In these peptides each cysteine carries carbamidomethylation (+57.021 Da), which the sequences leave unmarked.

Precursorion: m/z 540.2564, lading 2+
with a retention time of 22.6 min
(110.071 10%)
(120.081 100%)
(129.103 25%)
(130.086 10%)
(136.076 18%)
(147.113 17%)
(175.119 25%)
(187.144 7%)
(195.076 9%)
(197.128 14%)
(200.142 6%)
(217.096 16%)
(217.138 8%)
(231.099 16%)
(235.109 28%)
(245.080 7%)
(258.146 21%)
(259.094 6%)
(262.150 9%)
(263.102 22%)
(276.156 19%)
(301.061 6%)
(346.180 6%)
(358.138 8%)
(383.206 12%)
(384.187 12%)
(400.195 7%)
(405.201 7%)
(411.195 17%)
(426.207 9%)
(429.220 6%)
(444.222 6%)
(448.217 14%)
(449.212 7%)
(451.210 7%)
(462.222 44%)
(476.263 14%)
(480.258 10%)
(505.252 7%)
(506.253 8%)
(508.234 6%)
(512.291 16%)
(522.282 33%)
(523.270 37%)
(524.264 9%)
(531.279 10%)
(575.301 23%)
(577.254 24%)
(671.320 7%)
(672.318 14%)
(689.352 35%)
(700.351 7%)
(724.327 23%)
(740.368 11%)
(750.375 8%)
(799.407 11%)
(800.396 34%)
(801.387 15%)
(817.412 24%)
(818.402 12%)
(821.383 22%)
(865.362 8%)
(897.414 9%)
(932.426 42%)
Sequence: FDQNLGEEK (prob. 0.99)
Mods: none; Theoretical neutral mass: 1078.4931 Da; Matched intensity: 46%; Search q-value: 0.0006; Measured neutral mass: 1078.498 Da
Assignments: Imm-F 120.081 | y4 462.222 | y8 932.426 | y6 689.352 | a2 235.109 | y1-H2O 129.103 | y7 817.412 | y5 575.301 | b2 263.102 | y2-H2O 258.146 | y2 276.156 | y1 147.113 | int. EE-CO 231.099 | y6-NH3 672.318 | y7-H2O 799.407 | y1-NH3 130.086 | int. DQN 358.138 | y7-H2O^2 400.195 | y3 405.201 | int. EE 259.094

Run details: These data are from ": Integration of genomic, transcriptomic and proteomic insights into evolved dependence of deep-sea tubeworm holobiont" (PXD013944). The sample: organism: Paraescarpia echinospica with endosymbiont; material: trophosome; setting: deep-sea cold seep. Digestion was done with trypsin. Mass spectrometer used: LTQ Orbitrap.